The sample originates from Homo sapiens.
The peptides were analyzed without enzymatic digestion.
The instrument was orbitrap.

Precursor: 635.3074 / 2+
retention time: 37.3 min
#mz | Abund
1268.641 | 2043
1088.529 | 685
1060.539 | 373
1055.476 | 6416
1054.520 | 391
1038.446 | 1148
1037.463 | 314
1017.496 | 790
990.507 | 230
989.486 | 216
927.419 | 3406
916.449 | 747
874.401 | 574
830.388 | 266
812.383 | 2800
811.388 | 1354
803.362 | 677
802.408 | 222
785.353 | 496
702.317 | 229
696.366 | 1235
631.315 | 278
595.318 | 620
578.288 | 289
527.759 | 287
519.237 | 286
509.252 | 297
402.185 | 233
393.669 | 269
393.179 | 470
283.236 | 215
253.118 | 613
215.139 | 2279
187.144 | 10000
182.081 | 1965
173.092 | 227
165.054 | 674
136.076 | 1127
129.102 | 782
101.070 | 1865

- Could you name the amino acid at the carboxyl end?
  Y, tyrosine.

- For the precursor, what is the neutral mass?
  Taking the proton mass 1.00728 off the m/z and then multiplying by 2 gives 1268.600 Da.

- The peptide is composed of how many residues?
  Number of residues: 11.

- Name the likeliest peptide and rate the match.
    TLQDSRTNTAY [high]

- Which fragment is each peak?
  {"a(2)": 187.144, "y(9)": 1055.476, "y(8)": 927.419, "y(7)": 812.383, "b(2)": 215.139, "y(1)": 182.081, "imm(Q)": 101.070, "y(9)-NH3": 1038.446, "imm(Y)": 136.076, "b(9)": 1017.496, "b(8)": 916.449, "b(10)": 1088.529, "y(2)": 253.118, "a(10)": 1060.539, "y(9)-H2O": 1037.463, "b(9)++": 509.252, "y(9)-H2O++": 519.237, "int(TA)": 173.092, "b(7)": 802.408}